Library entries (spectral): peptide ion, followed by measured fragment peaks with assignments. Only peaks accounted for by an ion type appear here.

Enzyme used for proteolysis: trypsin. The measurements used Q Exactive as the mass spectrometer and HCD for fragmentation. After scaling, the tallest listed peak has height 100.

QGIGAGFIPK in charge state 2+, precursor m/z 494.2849
70.066 11 immonium P; 84.045 7 immonium Q-NH3; 84.081 8 immonium K-NH3; 86.097 65 immonium L/I; 101.071 12 a1;
101.108 2 immonium K; 120.081 6 immonium F; 129.066 3 internal-GA; 129.102 8 y1-H2O; 130.086 3 y1-NH3;
143.118 3 internal-GI-CO; 147.112 12 y1; 158.092 3 a2; 168.077 8 b2-H2O; 169.060 5 b2-NH3;
171.113 2 internal-GI; 186.087 13 b2; 211.143 1 internal-IP; 226.155 13 y2-H2O; 227.139 1 y2-NH3;
244.165 100 y2; 276.134 1 internal-AGF; 281.161 2 b3-H2O; 282.144 13 b3-NH3; 299.171 12 b3;
333.155 6 internal-GAGF; 338.180 1 b4-H2O; 339.166 15 b4-NH3; 357.249 6 y3; 410.199 6 b5-NH3;
466.239 3 b6-H2O; 467.223 13 b6-NH3; 485.280 29 prec-H2O²⁺; 561.338 14 y5; 613.307 18 b7-H2O;
632.373 6 y6; 689.396 28 y7; 726.392 14 b8-H2O; 802.481 5 y8
Conf.: firm, 99%